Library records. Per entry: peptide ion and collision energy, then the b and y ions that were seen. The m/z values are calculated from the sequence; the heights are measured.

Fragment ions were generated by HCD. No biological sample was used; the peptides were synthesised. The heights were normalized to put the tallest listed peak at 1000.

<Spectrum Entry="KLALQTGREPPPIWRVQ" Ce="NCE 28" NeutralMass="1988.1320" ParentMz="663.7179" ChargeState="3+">
<ions>
  <Peak moz="874.484" height="1000" label="y15²⁺"/>
  <Peak moz="931.026" height="554" label="y16²⁺"/>
  <Peak moz="782.423" height="286" label="y13²⁺"/>
  <Peak moz="838.965" height="250" label="y14²⁺"/>
  <Peak moz="499.293" height="179" label="b9²⁺"/>
  <Peak moz="718.394" height="179" label="y12²⁺"/>
  <Peak moz="798.462" height="161" label="y6"/>
  <Peak moz="547.819" height="143" label="b10²⁺"/>
  <Peak moz="496.787" height="125" label="y8²⁺"/>
  <Peak moz="895.515" height="107" label="y7"/>
  <Peak moz="992.568" height="107" label="y8"/>
  <Peak moz="242.186" height="89" label="b2"/>
  <Peak moz="448.261" height="89" label="y7²⁺"/>
  <Peak moz="596.346" height="89" label="b11²⁺"/>
  <Peak moz="147.076" height="54" label="y1"/>
  <Peak moz="667.870" height="54" label="y11²⁺"/>
  <Peak moz="701.409" height="54" label="y5"/>
  <Peak moz="997.579" height="54" label="b9"/>
  <Peak moz="313.223" height="36" label="b3"/>
  <Peak moz="426.307" height="36" label="b4"/>
  <Peak moz="434.772" height="36" label="b8²⁺"/>
  <Peak moz="588.325" height="36" label="y4"/>
  <Peak moz="644.872" height="18" label="b12²⁺"/>
</ions>
</Spectrum>

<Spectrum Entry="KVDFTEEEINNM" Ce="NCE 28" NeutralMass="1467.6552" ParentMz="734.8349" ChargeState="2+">
<ions>
  <Peak moz="978.441" height="1000" label="b8"/>
  <Peak moz="1091.526" height="460" label="b9"/>
  <Peak moz="264.101" height="420" label="y2"/>
  <Peak moz="849.399" height="270" label="b7"/>
  <Peak moz="1205.568" height="270" label="b10"/>
  <Peak moz="720.356" height="260" label="b6"/>
  <Peak moz="378.144" height="200" label="y3"/>
  <Peak moz="660.309" height="180" label="b11²⁺"/>
  <Peak moz="150.058" height="170" label="y1"/>
  <Peak moz="591.314" height="120" label="b5"/>
  <Peak moz="343.198" height="90" label="b3"/>
  <Peak moz="490.266" height="90" label="b4"/>
  <Peak moz="489.724" height="80" label="b8²⁺"/>
  <Peak moz="603.288" height="60" label="b10²⁺"/>
  <Peak moz="228.171" height="40" label="b2"/>
</ions>
</Spectrum>

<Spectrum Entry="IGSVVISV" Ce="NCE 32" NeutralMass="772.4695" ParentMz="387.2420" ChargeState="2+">
<ions>
  <Peak moz="205.118" height="1000" label="y2"/>
  <Peak moz="118.086" height="720" label="y1"/>
  <Peak moz="357.213" height="380" label="b4"/>
  <Peak moz="258.145" height="230" label="b3"/>
  <Peak moz="456.282" height="130" label="b5"/>
  <Peak moz="569.366" height="60" label="b6"/>
  <Peak moz="171.113" height="30" label="b2"/>
  <Peak moz="656.398" height="30" label="b7"/>
</ions>
</Spectrum>

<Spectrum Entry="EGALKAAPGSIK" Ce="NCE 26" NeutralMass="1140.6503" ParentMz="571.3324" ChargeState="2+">
<ions>
  <Peak moz="643.377" height="1000" label="y7"/>
  <Peak moz="572.340" height="590" label="y6"/>
  <Peak moz="771.472" height="560" label="y8"/>
  <Peak moz="506.811" height="490" label="y11²⁺"/>
  <Peak moz="258.108" height="470" label="b3"/>
  <Peak moz="501.303" height="460" label="y5"/>
  <Peak moz="147.113" height="320" label="y1"/>
  <Peak moz="641.362" height="240" label="b7"/>
  <Peak moz="882.468" height="210" label="b10"/>
  <Peak moz="442.782" height="200" label="y9²⁺"/>
  <Peak moz="995.552" height="190" label="b11"/>
  <Peak moz="371.193" height="160" label="b4"/>
  <Peak moz="570.325" height="150" label="b6"/>
  <Peak moz="478.300" height="130" label="y10²⁺"/>
  <Peak moz="884.556" height="120" label="y9"/>
  <Peak moz="260.197" height="110" label="y2"/>
  <Peak moz="386.240" height="100" label="y8²⁺"/>
  <Peak moz="187.071" height="60" label="b2"/>
  <Peak moz="499.287" height="60" label="b5"/>
  <Peak moz="347.229" height="30" label="y3"/>
  <Peak moz="441.738" height="30" label="b10²⁺"/>
  <Peak moz="404.250" height="20" label="y4"/>
  <Peak moz="795.436" height="20" label="b9"/>
  <Peak moz="955.594" height="20" label="y10"/>
</ions>
</Spectrum>

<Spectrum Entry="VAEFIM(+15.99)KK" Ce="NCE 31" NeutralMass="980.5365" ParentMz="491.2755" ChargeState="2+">
<ions>
  <Peak moz="811.438" height="1000" label="y6"/>
  <Peak moz="882.475" height="880" label="y7"/>
  <Peak moz="171.113" height="850" label="b2"/>
  <Peak moz="441.741" height="830" label="y7²⁺"/>
  <Peak moz="682.396" height="800" label="y5"/>
  <Peak moz="422.243" height="350" label="y3"/>
  <Peak moz="300.155" height="280" label="b3"/>
  <Peak moz="535.327" height="250" label="y4"/>
  <Peak moz="406.223" height="240" label="y6²⁺"/>
  <Peak moz="275.208" height="200" label="y2"/>
  <Peak moz="341.701" height="120" label="y5²⁺"/>
</ions>
</Spectrum>

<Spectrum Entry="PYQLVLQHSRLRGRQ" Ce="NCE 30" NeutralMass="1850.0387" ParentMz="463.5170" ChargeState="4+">
<ions>
  <Peak moz="585.336" height="1000" label="y14³⁺"/>
  <Peak moz="530.982" height="820" label="y13³⁺"/>
  <Peak moz="488.295" height="340" label="y12³⁺"/>
  <Peak moz="147.076" height="120" label="y1"/>
  <Peak moz="261.123" height="120" label="b2"/>
  <Peak moz="731.939" height="90" label="y12²⁺"/>
  <Peak moz="450.601" height="80" label="y11³⁺"/>
  <Peak moz="675.397" height="80" label="y11²⁺"/>
  <Peak moz="389.182" height="60" label="b3"/>
  <Peak moz="625.863" height="60" label="y10²⁺"/>
  <Peak moz="417.578" height="50" label="y10³⁺"/>
  <Peak moz="569.321" height="50" label="y9²⁺"/>
  <Peak moz="505.292" height="40" label="y8²⁺"/>
  <Peak moz="516.300" height="40" label="y4"/>
  <Peak moz="502.266" height="30" label="b4"/>
  <Peak moz="795.969" height="20" label="y13²⁺"/>
  <Peak moz="360.199" height="10" label="y3"/>
  <Peak moz="568.997" height="10" label="b14³⁺"/>
  <Peak moz="601.334" height="10" label="b5"/>
  <Peak moz="714.419" height="10" label="b6"/>
</ions>
</Spectrum>